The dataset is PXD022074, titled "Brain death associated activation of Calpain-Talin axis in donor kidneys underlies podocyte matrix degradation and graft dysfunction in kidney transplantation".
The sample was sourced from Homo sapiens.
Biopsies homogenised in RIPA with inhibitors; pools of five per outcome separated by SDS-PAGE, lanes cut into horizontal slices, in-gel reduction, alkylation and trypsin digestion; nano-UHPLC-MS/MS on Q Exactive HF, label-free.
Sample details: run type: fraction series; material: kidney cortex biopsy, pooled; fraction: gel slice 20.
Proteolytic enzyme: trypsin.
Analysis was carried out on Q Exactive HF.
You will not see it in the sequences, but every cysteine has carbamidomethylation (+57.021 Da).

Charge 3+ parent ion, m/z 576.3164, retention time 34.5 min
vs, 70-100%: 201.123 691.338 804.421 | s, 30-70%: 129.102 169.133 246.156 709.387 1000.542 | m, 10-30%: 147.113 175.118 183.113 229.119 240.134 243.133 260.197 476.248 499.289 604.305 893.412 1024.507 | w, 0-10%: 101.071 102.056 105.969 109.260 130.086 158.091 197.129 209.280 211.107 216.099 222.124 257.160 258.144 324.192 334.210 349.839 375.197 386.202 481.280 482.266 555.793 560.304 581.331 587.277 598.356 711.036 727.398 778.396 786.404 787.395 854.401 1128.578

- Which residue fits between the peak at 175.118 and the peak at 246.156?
  Between the peaks lies a gap of 71.038, matching alanine (A), for which the residue mass is 71.037.

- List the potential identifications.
  * EVLEKQPVLSQTEAR	99%

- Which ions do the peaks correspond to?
  Imm-Q	101.071
a1	102.056
y1-NH3	158.091
int PV-CO	169.133
y1	175.118
int PV	197.129
a2	201.123
b2-H2O	211.107
int SQ	216.099
b2	229.119
int EK-H2O	240.134
int LE	243.133
y2	246.156
int KQ	257.160
int EK	258.144
b3-H2O	324.192
y3	375.197
int EKQ	386.202
y4	476.248
int LEKQ	499.289
y10-H2O++	555.793
b5-H2O	581.331
y5-NH3	587.277
y5	604.305
y6	691.338
b6-H2O	709.387
b6	727.398
y7-H2O	786.404
y7-NH3	787.395
y7	804.421
y9	1000.542

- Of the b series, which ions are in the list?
  b2 and b6.

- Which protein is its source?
  Proteasome subunit beta type-4 (PSMB4, P28070), residues 197 to 211.

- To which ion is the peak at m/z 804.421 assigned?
  The ion at m/z 804.421 is y7, corresponding to the last 7 residues (LSQTEAR), charge 1+.